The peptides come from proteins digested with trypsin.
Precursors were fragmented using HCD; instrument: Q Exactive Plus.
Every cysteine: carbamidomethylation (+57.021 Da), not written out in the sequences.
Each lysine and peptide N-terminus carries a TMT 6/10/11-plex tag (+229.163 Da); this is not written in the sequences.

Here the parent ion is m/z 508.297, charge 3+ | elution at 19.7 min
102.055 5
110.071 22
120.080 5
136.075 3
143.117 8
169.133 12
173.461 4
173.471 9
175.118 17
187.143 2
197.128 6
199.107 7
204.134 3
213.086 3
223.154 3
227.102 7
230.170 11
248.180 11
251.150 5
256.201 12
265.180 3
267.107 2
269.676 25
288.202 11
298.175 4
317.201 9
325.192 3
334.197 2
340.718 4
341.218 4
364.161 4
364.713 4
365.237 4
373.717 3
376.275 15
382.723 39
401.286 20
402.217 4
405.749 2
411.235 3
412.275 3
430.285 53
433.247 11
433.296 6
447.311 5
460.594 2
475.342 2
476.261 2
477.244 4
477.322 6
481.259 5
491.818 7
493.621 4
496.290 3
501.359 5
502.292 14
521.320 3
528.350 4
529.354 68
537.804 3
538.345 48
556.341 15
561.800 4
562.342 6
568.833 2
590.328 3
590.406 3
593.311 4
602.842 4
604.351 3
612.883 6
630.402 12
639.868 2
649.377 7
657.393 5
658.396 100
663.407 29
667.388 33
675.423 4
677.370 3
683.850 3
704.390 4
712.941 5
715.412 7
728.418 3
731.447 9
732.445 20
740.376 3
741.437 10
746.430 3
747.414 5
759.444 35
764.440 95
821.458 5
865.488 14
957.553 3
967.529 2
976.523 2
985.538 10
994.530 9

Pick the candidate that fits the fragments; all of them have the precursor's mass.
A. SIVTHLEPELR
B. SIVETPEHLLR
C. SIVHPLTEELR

B (SIVETPEHLLR).

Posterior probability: 99%
Ion assignments:
mz,ion
175.118,y1
288.202,y2
401.286,y3
538.345,y4
269.676,y4++
667.388,y5
334.197,y5++
764.440,y6
382.723,y6++
865.488,y7
433.247,y7++
994.530,y8
317.201,b1
430.285,b2
529.354,b3
658.396,b4
759.444,b5
985.538,b7
561.800,b8++
521.320,y4-NH3
649.377,y5-H2O
325.192,y5-H2O++
746.430,y6-H2O
747.414,y6-NH3
373.717,y6-H2O++
976.523,y8-H2O
412.275,b2-H2O
741.437,b5-H2O
967.529,b7-H2O
501.359,a3
630.402,a4
731.447,a5
502.292,prec-H2O+++
199.107,TP internal
223.154,HL-CO internal
227.102,PE internal
251.150,HL internal
267.107,EH internal
364.161,PEH internal
477.244,PEHL internal
590.328,PEHLL internal
102.055,immonium E
110.071,immonium H
230.170,whole tag